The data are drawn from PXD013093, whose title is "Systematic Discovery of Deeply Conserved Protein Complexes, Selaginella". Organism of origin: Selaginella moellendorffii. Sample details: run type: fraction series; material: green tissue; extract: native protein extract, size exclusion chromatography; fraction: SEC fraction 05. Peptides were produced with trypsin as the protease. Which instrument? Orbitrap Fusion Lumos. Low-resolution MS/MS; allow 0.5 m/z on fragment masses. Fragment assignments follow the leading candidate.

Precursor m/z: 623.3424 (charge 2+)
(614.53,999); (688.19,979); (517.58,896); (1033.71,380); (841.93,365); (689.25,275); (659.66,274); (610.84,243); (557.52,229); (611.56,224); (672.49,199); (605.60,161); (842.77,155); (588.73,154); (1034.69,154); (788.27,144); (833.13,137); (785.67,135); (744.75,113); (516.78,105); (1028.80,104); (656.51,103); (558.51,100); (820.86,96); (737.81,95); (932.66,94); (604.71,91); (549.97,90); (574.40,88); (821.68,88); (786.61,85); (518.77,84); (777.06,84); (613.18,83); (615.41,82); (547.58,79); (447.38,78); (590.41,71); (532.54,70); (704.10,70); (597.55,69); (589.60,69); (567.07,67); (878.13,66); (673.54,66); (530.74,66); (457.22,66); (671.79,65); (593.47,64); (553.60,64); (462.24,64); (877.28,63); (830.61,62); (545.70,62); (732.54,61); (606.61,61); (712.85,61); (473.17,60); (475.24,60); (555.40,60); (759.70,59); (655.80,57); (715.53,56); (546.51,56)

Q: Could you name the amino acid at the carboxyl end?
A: It is lysine (K).

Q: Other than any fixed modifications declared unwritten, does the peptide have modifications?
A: Yes, it bears oxidation on M4.

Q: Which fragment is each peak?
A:
614.53 → precursor-H2O²⁺
517.58 → y9²⁺
1033.71 → y9
557.52 → y5
672.49 → y6
1034.69 → y9 isotope
785.67 → y7
1028.80 → b9
558.51 → y5 isotope
932.66 → y8
574.40 → b5
673.54 → y6 isotope

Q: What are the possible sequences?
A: IVTM(ox)LDPLEAK (99%)

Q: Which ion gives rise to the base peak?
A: Ion precursor-H2O²⁺ is the peak at m/z 614.53: the whole peptide after loss of water.

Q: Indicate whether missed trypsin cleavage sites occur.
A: There are none.

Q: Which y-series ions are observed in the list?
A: y5, y6, y7, y8 and y9.

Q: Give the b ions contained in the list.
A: b5 and b9.